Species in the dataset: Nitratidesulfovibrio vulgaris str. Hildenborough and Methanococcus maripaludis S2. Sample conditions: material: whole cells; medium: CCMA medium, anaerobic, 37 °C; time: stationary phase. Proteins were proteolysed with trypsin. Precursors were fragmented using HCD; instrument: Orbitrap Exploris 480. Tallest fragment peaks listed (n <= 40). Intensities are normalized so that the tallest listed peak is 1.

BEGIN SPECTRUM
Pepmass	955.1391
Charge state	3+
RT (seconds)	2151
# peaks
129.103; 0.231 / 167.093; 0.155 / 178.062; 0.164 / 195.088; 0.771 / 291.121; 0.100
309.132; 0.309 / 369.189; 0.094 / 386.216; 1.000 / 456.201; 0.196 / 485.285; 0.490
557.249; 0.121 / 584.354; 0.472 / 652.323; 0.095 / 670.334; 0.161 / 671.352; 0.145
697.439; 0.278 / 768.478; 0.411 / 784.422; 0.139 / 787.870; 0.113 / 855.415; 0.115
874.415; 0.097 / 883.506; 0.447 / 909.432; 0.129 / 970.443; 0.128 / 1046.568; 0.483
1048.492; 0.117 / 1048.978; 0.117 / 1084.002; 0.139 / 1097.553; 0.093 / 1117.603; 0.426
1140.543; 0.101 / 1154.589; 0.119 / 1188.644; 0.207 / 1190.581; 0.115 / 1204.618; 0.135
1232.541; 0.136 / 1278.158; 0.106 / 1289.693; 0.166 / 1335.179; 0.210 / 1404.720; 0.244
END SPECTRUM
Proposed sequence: GHNFTLNADFDKVDTAAYDALVVPGGR
Probability correct: 0.99
Chemical formula: C127H191N35O41
Calculated monoisotopic mass: 2862.3937 Da
Precursor error: +0.6 ppm
Share of listed intensity explained: 87%
Bonds covered: 19 of 26
Protein match: ThiJ/PfpI family protein (DVU_0995, Q72DD4)
Neutral mass: 2862.395 Da
Residues the ladder does not order: G1-H2, N7-A8, F10-D11, K12-V13, P24-R27
Fragment ions: 167.093 a2; 195.088 b2; 291.121 b3-H2O; 309.132 b3; 369.189 y4-NH3; 386.216 y4; 456.201 b4; 485.285 y5; 557.249 b5; 584.354 y6; 652.323 b6-H2O; 670.334 b6; 697.439 y7; 768.478 y8; 787.870 b14^2+; 855.415 b8; 883.506 y9; 909.432 b17^2+; 970.443 b9; 1046.568 y10; 1084.002 b20^2+; 1097.553 y21^2+; 1117.603 y11; 1140.543 b21^2+; 1188.644 y12; 1204.618 y23^2+; 1232.541 b11; 1278.158 y24^2+; 1289.693 y13; 1335.179 y25^2+; 1404.720 y14